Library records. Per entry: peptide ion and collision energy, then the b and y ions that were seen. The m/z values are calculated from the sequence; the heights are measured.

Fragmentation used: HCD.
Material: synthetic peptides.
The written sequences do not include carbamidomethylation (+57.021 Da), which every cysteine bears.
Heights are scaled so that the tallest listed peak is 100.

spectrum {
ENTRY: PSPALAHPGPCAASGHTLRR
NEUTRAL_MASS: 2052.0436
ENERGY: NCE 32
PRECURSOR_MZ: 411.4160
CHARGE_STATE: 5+
175.119 = 39.6% <y1>, 185.092 = 30.1% <b2>, 276.160 = 4.5% <y7^3+>, 337.685 = 6.8% <b7^2+>, 341.709 = 9.0% <y5^2+>,
353.182 = 6.9% <b4>, 370.220 = 16.9% <y6^2+>, 413.736 = 100.0% <y7^2+>, 414.722 = 52.8% <b9^2+>, 449.254 = 79.8% <y8^2+>,
460.570 = 8.4% <y13^3+>, 463.248 = 4.3% <b10^2+>, 484.773 = 62.2% <y9^2+>, 537.303 = 8.7% <b6>, 543.263 = 10.3% <b11^2+>,
564.788 = 11.6% <y10^2+>, 613.315 = 8.8% <y11^2+>, 641.825 = 11.9% <y12^2+>, 674.362 = 4.0% <b7>, 690.352 = 17.5% <y13^2+>
}

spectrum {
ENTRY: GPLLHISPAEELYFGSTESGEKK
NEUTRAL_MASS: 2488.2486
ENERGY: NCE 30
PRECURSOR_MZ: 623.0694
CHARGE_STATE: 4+
147.113 = 26.3% <y1>, 155.081 = 27.3% <b2>, 268.166 = 15.0% <b3>, 275.208 = 17.4% <y2>, 359.716 = 10.1% <b7^2+>,
389.701 = 7.0% <y7^2+>, 408.242 = 27.7% <b8^2+>, 433.217 = 9.3% <y8^2+>, 443.761 = 21.7% <b9^2+>, 461.272 = 14.0% <y4>,
461.727 = 44.6% <y9^2+>, 508.282 = 28.3% <b10^2+>, 518.309 = 19.7% <b5>, 535.254 = 96.2% <y14^3+>, 535.262 = 96.2% <y10^2+>,
548.304 = 33.0% <y5>, 572.803 = 37.3% <b11^2+>, 591.284 = 34.5% <y16^3+>, 616.793 = 100.0% <y11^2+>, 629.346 = 20.4% <b12^2+>,
631.393 = 17.3% <b6>, 673.335 = 55.7% <y12^2+>, 677.346 = 19.0% <y6>, 703.676 = 9.1% <y19^3+>, 710.877 = 7.3% <b13^2+>,
718.425 = 51.1% <b7>, 737.857 = 39.6% <y13^2+>, 741.371 = 10.8% <y20^3+>, 778.394 = 25.2% <y7>, 779.065 = 9.5% <y21^3+>,
784.411 = 10.9% <b14^2+>, 802.378 = 38.5% <y14^2+>, 837.896 = 15.9% <y15^2+>, 865.426 = 25.1% <y8>, 922.448 = 95.1% <y9>,
929.939 = 10.9% <y17^2+>, 1015.557 = 27.1% <b10>, 1069.516 = 51.1% <y10>, 1144.600 = 37.5% <b11>, 1232.579 = 17.7% <y11>,
1257.684 = 11.0% <b12>
}

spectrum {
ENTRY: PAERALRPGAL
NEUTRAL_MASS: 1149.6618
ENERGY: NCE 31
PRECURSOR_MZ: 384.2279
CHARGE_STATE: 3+
132.102 = 6.2% <y1>, 169.097 = 2.0% <b2>, 203.139 = 2.2% <y2>, 227.624 = 0.7% <b4^2+>, 257.161 = 0.5% <y5^2+>,
357.213 = 4.2% <y4>, 397.735 = 2.0% <b7^2+>, 427.272 = 7.1% <y8^2+>, 454.241 = 0.6% <b4>, 474.772 = 4.5% <b9^2+>,
491.793 = 12.2% <y9^2+>, 510.291 = 3.5% <b10^2+>, 513.314 = 3.9% <y5>, 527.312 = 100.0% <y10^2+>, 626.398 = 3.0% <y6>,
697.436 = 8.1% <y7>
}

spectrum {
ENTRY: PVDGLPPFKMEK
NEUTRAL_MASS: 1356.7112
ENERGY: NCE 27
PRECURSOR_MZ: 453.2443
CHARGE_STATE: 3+
147.113 = 9.5% <y1>, 197.128 = 18.9% <b2>, 276.155 = 1.4% <y2>, 312.155 = 13.2% <b3>, 369.177 = 21.2% <b4>,
390.210 = 7.0% <y6^2+>, 407.196 = 7.5% <y3>, 438.736 = 100.0% <y7^2+>, 482.261 = 42.6% <b5>, 495.278 = 1.2% <y8^2+>,
523.789 = 5.5% <y9^2+>, 535.291 = 8.3% <y4>, 579.314 = 5.9% <b6>, 581.302 = 33.6% <y10^2+>, 606.310 = 1.4% <b11^2+>,
630.836 = 13.8% <y11^2+>, 682.359 = 12.5% <y5>, 779.412 = 54.4% <y6>, 823.435 = 1.3% <b8>, 876.465 = 56.0% <y7>,
1046.570 = 1.4% <y9>, 1161.597 = 1.2% <y10>
}

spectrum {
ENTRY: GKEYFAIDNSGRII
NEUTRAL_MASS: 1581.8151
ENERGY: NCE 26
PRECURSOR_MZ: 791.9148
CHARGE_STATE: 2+
186.124 = 49.1% <b2>, 245.186 = 3.8% <y2>, 315.166 = 33.2% <b3>, 458.309 = 9.1% <y4>, 478.230 = 37.8% <b4>,
545.341 = 11.7% <y5>, 625.298 = 33.3% <b5>, 659.383 = 42.0% <y6>, 669.826 = 37.9% <b12^2+>, 696.335 = 31.7% <b6>,
699.357 = 3.0% <y12^2+>, 726.367 = 60.4% <b13^2+>, 763.404 = 13.6% <y13^2+>, 774.410 = 89.3% <y7>, 809.419 = 36.0% <b7>,
887.495 = 62.3% <y8>, 924.446 = 22.0% <b8>, 958.532 = 100.0% <y9>, 1038.489 = 4.5% <b9>, 1105.600 = 79.8% <y10>,
1268.663 = 53.2% <y11>, 1397.706 = 36.8% <y12>
}